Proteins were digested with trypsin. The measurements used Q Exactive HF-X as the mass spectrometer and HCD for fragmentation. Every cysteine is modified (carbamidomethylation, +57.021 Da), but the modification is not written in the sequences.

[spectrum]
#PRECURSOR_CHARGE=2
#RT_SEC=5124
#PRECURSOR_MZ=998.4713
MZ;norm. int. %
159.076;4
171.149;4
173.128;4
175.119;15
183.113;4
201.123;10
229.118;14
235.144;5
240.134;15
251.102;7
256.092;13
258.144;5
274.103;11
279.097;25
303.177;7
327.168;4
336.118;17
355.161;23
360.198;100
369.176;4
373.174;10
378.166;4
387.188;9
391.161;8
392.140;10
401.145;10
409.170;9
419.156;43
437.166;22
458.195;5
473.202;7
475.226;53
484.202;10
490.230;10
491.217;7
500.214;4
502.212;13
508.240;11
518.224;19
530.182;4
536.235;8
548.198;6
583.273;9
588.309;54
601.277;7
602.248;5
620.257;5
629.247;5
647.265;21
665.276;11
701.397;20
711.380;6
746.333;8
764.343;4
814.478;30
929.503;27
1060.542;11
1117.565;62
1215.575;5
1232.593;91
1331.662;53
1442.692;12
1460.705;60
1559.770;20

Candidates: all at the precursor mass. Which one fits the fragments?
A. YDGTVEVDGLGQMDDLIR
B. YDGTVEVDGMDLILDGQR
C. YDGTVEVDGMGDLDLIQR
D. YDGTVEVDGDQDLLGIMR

B = YDGTVEVDGMDLILDGQR.

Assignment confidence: secure
Peaks accounted for:
- 360.198: y3
- 1232.593: y11
- 1117.565: y10
- 1460.705: y13
- 588.309: y5
- 475.226: y4
- 1331.662: y12
- 419.156: b4-H2O
- 814.478: y7
- 929.503: y8
- 279.097: b2
- 437.166: b4
- 647.265: b6-H2O
- 701.397: y6
- 1559.770: y14
- 518.224: b5-H2O
- 336.118: b3
- 240.134: internal GTV-H2O
- 175.119: y1
- 229.118: internal VE
- 256.092: internal DGT-H2O
- 1442.692: y13-H2O
- 274.103: internal DGT
- 508.240: a5
- 665.276: b6
- 1060.542: y9
- 373.174: internal DGTV
- 201.123: internal TV
- 409.170: a4
- 387.188: internal GTVE
- 536.235: b5
- 746.333: b7-H2O
- 251.102: a2
- 303.177: y2
- 258.144: internal GTV
- 1215.575: y11-NH3
- 458.195: y4-NH3
- 159.076: internal GT
- 764.343: b7
- 173.128: internal TV-CO
- 183.113: internal TV-H2O